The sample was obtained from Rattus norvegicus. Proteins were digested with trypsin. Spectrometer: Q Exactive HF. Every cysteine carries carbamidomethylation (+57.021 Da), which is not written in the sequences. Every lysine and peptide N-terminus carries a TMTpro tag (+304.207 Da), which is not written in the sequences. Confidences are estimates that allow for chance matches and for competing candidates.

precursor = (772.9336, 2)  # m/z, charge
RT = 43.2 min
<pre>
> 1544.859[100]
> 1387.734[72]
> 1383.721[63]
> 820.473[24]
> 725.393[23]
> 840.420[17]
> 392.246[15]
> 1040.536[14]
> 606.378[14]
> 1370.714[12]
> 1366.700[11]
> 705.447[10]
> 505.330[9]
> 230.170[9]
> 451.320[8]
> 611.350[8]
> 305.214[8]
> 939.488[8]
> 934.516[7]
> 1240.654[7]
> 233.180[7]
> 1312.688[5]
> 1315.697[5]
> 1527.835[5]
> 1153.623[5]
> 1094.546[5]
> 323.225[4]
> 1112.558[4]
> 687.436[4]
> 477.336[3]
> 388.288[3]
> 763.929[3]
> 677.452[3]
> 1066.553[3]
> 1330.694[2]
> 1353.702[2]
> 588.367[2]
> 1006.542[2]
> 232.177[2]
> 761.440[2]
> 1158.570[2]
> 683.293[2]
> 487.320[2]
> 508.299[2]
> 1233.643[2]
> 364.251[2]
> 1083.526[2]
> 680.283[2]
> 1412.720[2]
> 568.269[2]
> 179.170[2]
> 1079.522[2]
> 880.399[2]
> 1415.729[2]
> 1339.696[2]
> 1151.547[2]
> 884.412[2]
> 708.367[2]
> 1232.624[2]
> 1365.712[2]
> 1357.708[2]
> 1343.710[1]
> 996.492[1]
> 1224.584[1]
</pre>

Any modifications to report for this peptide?
No modification to report.

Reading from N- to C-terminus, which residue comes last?
The residue is lysine (K).

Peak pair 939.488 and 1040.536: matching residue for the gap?
gap=101.048; residue=threonine (T); residue mass=101.048

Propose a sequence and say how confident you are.
SITVDNCK
Match confidence: 99%
Not ruled out: -

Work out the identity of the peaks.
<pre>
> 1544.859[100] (precursor)
> 1387.734[72] (none)
> 1383.721[63] (none)
> 820.473[24] (b5)
> 725.393[23] (y3)
> 840.420[17] (y4)
> 392.246[15] (b1)
> 1040.536[14] (y6)
> 606.378[14] (b3)
> 1370.714[12] (none)
> 1366.700[11] (none)
> 705.447[10] (b4)
> 505.330[9] (b2)
> 230.170[9] (none)
> 451.320[8] (y1)
> 611.350[8] (y2)
> 305.214[8] (whole tag)
> 939.488[8] (y5)
> 934.516[7] (b6)
> 1240.654[7] (none)
> 233.180[7] (none)
> 1312.688[5] (none)
> 1315.697[5] (none)
> 1527.835[5] (none)
> 1153.623[5] (y7)
> 1094.546[5] (b7)
> 323.225[4] (none)
> 1112.558[4] (none)
> 687.436[4] (b4-H2O)
> 477.336[3] (a2)
> 388.288[3] (none)
> 763.929[3] (precursor-H2O²⁺)
> 677.452[3] (a4)
> 1066.553[3] (a7)
> 1330.694[2] (none)
> 1353.702[2] (none)
> 588.367[2] (b3-H2O)
> 1006.542[2] (none)
> 232.177[2] (none)
> 761.440[2] (none)
> 1158.570[2] (none)
> 683.293[2] (none)
> 487.320[2] (b2-H2O)
> 508.299[2] (none)
> 1233.643[2] (none)
> 364.251[2] (a1)
> 1083.526[2] (none)
> 680.283[2] (none)
> 1412.720[2] (none)
> 568.269[2] (none)
> 179.170[2] (none)
> 1079.522[2] (none)
> 880.399[2] (none)
> 1415.729[2] (none)
> 1339.696[2] (none)
> 1151.547[2] (none)
> 884.412[2] (none)
> 708.367[2] (y3-NH3)
> 1232.624[2] (none)
> 1365.712[2] (none)
> 1357.708[2] (none)
> 1343.710[1] (none)
> 996.492[1] (none)
> 1224.584[1] (none)
</pre>

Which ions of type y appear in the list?
y1, y2, y3, y4, y5, y6 and y7.

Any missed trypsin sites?
No site was missed.

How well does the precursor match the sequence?
+0.1 ppm, based on a calculated m/z of 772.9335.

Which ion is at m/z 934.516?
The peak at m/z 934.516 is assigned to b6, which represents the first 6 residues (SITVDN), charge 1+.